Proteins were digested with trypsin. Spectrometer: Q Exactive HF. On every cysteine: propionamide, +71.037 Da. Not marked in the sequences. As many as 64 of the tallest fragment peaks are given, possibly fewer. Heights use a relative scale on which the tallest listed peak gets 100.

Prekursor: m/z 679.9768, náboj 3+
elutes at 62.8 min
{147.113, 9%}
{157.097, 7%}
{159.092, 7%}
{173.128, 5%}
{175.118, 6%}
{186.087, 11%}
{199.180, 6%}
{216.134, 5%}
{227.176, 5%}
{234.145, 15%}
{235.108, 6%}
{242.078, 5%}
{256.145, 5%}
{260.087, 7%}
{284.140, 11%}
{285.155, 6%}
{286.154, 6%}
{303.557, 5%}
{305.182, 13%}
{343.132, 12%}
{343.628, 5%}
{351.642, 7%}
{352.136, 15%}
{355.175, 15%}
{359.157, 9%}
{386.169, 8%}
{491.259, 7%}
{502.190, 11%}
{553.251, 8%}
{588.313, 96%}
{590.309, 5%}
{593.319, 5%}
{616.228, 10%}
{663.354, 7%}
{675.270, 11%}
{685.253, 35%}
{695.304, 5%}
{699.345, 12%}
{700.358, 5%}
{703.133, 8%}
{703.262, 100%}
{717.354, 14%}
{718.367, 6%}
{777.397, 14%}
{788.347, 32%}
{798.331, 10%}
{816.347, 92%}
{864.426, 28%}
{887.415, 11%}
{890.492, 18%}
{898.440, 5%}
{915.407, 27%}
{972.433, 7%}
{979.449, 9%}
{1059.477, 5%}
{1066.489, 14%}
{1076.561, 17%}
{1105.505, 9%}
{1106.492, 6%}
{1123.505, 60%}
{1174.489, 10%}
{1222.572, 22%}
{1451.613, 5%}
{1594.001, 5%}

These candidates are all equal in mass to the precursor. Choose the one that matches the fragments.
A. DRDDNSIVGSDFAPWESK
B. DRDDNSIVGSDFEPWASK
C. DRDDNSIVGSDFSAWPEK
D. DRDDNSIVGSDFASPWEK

(B)
The b and y ions that match come to 17 for A, 20 for B, 16 for C and 16 for D.

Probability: 99%
Fragment annotation:
- y1, 147.113
- int(VG), 157.097
- immonium W, 159.092
- y2-H2O, 216.134
- y2, 234.145
- int(GSD-H2O), 242.078
- int(PW-CO), 256.145
- int(GSD), 260.087
- int(PW), 284.140
- y3, 305.182
- b6-H2O²⁺, 343.132
- b6²⁺, 352.136
- int(PWA), 355.175
- int(VGSD), 359.157
- y4, 491.259
- b4, 502.190
- y10-H2O²⁺, 553.251
- y5, 588.313
- b5, 616.228
- a6, 675.270
- b6-H2O, 685.253
- y6-H2O, 699.345
- b6, 703.262
- y6, 717.354
- a7, 788.347
- b7-H2O, 798.331
- b7, 816.347
- y7, 864.426
- a8, 887.415
- b8, 915.407
- b9, 972.433
- y8, 979.449
- b10, 1059.477
- y9, 1066.489
- y10-H2O, 1105.505
- y10, 1123.505
- b11, 1174.489
- y11, 1222.572